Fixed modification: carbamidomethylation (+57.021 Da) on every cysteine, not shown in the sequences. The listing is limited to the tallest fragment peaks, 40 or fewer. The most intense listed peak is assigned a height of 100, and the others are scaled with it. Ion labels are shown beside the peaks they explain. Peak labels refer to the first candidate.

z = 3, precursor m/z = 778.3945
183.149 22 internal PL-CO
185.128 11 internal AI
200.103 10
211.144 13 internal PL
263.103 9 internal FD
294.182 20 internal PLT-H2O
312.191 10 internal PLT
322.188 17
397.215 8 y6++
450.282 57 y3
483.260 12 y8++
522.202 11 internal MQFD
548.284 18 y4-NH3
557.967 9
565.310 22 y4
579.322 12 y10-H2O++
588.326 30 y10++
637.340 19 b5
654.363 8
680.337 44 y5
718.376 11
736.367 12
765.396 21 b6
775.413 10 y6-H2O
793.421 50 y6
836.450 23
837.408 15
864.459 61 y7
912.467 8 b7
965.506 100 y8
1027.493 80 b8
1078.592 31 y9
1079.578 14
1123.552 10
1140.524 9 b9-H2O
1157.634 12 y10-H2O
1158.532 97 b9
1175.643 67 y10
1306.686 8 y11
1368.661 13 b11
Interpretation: KLTYMQFDMPLTAIDDFRK [0.99]
Theoretical neutral mass: 2332.1596 Da
Error: +0.9 ppm
Matched intensity: 87%
Cleavages seen: 12 of 18
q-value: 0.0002
From protein: GroES-like protein (ANACAC_00867, B0MBE0)

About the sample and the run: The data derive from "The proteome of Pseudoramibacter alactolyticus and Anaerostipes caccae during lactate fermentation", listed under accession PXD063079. The study's record names Anaerostipes caccae and Pseudoramibacter alactolyticus. Recorded for this sample: material: cells; time: mid-exponential phase. The protease used was trypsin. Acquisition details: instrument Q Exactive, fragmentation HCD.